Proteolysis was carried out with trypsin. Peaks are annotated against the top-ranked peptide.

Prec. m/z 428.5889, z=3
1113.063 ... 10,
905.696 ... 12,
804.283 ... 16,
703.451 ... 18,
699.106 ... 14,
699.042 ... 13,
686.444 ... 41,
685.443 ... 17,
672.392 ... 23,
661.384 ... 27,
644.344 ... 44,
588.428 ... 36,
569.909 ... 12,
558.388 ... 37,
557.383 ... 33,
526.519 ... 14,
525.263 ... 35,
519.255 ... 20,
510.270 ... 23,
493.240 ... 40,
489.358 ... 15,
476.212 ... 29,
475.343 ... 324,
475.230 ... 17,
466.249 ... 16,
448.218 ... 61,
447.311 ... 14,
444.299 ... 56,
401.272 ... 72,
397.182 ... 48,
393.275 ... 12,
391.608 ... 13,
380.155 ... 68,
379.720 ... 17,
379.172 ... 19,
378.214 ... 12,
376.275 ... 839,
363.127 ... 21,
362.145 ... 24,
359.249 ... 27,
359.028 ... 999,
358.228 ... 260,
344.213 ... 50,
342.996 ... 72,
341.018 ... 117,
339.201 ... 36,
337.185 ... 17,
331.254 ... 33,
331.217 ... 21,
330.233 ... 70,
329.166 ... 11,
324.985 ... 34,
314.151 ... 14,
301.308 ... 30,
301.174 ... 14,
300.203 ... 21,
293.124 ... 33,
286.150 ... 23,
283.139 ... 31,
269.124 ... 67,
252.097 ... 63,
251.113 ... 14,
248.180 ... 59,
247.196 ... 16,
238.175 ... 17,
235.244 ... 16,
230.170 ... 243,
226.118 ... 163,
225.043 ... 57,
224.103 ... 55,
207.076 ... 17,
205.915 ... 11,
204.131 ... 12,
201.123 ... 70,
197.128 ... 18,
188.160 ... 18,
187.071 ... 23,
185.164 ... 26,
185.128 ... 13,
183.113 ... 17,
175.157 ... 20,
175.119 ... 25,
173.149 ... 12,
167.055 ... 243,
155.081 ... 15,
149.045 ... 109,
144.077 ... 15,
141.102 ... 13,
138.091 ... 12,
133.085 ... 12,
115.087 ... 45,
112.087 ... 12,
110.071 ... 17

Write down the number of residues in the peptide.
10 residues long.

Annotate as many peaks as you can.
ion	m/z
y1+	376.275
y2+	475.343
cleaved tag	230.170
b4-NH3+	380.155
b3+	269.124
b3-NH3+	252.097
b4+	397.182
b5-NH3+	493.240
y3+	588.428
internal PQL	339.201
internal PQLAD	525.263
internal GPQ	283.139
y1-NH3+	359.249
b5+	510.270
b4-H2O+	379.172
y4+	703.451
y4-H2O+	685.443
y2++	238.175
a2+	144.077
b3-H2O+	251.113

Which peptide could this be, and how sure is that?
NGPQLADLVK(tmt) - 99%

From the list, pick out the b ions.
b3, b4 and b5.

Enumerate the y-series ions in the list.
y1, y2, y3 and y4.